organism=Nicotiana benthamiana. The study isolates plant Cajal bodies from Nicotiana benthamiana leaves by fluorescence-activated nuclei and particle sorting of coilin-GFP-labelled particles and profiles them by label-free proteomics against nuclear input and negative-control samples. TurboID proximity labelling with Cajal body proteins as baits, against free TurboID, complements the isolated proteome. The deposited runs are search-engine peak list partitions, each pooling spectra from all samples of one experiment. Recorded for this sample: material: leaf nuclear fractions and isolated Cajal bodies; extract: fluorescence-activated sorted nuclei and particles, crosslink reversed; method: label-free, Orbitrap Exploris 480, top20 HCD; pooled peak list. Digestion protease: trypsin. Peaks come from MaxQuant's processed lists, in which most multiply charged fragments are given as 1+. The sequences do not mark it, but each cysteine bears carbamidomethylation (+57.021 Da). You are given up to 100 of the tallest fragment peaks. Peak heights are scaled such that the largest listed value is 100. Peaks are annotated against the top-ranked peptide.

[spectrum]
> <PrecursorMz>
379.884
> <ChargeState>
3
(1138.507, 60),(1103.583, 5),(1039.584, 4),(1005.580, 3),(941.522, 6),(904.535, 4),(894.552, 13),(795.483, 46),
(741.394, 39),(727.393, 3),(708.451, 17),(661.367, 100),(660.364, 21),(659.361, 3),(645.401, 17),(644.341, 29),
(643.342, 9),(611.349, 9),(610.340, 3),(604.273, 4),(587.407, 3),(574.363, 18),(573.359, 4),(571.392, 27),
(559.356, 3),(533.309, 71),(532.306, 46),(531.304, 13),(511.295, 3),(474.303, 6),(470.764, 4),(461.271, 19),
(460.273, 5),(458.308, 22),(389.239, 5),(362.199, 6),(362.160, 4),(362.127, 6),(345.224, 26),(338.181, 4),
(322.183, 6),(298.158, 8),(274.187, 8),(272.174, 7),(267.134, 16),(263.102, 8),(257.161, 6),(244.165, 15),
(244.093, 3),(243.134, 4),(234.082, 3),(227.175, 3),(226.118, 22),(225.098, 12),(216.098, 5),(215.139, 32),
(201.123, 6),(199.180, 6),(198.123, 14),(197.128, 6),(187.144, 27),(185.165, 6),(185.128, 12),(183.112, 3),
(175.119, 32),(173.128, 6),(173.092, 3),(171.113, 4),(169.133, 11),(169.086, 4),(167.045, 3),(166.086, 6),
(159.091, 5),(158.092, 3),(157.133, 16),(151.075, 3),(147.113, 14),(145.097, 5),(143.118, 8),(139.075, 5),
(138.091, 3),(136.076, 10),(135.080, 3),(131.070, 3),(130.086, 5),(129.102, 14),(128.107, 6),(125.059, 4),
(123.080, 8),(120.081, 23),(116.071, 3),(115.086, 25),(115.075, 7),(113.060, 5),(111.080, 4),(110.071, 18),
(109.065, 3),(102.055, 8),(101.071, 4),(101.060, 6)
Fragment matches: 175.12 y1 +R | 274.19 y2 +V | 345.22 y3 +A | 458.31 y4 +I | 571.39 y5 +L | 708.45 y6 +H | 795.48 y7 +S | 894.55 y8 +V | 244.09 b2 +NE | 158.09 y1-NH3 | 257.16 y2-NH3 | 389.24 y7-H2O++ | 1005.58 y9-H2O | 216.10 a2 | 102.06 E immonium | 110.07 H immonium
Suggested sequence: NEVSHLIAVR (confidence 99%)
Molecular formula: C49H84N16O15
Monoisotopic mass: 1136.6302 Da
Explained intensity: 20%
Cleavages seen: 8 of 9
Neutral mass: 1136.630 Da
Residues the ladder does not order: N1-E2